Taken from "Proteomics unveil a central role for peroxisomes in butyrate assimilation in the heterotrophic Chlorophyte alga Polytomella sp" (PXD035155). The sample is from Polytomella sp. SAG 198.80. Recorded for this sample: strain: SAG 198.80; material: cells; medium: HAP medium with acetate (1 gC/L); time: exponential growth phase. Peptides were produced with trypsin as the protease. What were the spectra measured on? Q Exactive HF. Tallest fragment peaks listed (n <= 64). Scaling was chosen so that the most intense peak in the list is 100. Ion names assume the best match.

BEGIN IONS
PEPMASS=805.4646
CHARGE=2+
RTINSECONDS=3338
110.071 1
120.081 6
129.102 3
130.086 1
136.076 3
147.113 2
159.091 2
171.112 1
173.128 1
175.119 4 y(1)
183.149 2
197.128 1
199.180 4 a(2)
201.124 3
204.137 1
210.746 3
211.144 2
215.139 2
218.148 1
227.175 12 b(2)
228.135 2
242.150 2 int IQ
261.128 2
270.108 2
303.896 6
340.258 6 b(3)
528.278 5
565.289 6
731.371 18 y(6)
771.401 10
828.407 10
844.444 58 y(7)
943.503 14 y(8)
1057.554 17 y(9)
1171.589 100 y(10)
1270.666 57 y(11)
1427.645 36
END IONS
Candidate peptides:
#1 ILLVNNVLEEIQGR (0.99)
Formula: C71H124N20O22
Matched intensity: 72%
Protein: Pumilio domain-containing protein NOP9 (PPAR00522_LOCUS7727, A0A7S0UYJ8)
Protein positions: 53-66
Residues the ladder does not order: E9-G13